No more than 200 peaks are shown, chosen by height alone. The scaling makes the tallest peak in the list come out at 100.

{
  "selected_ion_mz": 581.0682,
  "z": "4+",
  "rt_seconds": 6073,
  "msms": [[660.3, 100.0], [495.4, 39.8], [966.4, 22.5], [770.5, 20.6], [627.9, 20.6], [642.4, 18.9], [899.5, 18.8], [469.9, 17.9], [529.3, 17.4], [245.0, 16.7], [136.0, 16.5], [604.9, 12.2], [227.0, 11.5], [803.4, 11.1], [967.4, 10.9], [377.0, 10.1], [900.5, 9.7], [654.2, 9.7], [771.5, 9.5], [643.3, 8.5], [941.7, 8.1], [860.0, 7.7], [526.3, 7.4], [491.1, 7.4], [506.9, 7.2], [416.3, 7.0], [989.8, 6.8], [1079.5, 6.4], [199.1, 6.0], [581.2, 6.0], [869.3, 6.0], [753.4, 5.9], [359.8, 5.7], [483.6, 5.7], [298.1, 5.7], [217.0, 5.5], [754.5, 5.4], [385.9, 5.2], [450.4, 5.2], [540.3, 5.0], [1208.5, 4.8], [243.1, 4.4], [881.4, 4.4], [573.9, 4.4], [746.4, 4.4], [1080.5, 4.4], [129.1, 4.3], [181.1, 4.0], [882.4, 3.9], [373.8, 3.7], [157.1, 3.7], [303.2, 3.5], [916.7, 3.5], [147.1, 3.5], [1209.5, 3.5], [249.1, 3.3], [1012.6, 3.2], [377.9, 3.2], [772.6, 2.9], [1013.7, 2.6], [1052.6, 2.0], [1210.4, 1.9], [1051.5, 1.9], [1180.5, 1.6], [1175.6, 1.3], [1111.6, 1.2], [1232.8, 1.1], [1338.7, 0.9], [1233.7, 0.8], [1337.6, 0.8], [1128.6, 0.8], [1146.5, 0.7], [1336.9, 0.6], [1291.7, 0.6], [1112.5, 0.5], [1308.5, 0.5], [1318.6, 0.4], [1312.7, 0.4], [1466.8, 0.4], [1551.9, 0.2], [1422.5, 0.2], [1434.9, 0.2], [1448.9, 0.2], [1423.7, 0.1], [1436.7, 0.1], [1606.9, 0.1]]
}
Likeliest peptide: EDVPSERYLGYLEQLLRLK
Estimated probability: 0.99
Mods: none; Elemental formula: C105H169N27O32; Theoretical neutral mass: 2320.2427 Da; Share of listed intensity explained: 55%; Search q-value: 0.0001; From protein: Alpha-S1-casein (CSN1S1, P02662); Residues: 99-117; Observed mass: 2320.244 Da
Marked peaks: 147.1 y1+, 416.3 y3+, 529.3 y4+, 642.4 y5+, 770.5 y6+, 385.9 y6++, 899.5 y7+, 450.4 y7++, 1012.6 y8+, 506.9 y8++, 1232.8 y10+, 627.9 y15+++, 989.8 y16++, 660.3 y16+++, 245.0 b2+, 1146.5 b10+, 573.9 b10++, 129.1 y1-H2O+, 243.1 y2-NH3+, 753.4 y6-NH3+, 654.2 y16-H2O+++, 227.0 b2-H2O+, 217.0 a2+, 136.0 imm Y, 643.3 y5+ 13C, 771.5 y6+ 13C, 900.5 y7+ 13C, 1233.7 y10+ 13C

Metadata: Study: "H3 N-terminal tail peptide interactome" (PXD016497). The analysed material came from Xenopus laevis. Recorded for this sample: material: egg extract; extract: biotinylated H3.3 N-terminal tail peptide pull-down, streptavidin beads. The protein sample was treated with trypsin for digestion. MS instrument: Orbitrap Fusion | fragmentation: HCD. Fragment tolerance: 0.5 m/z.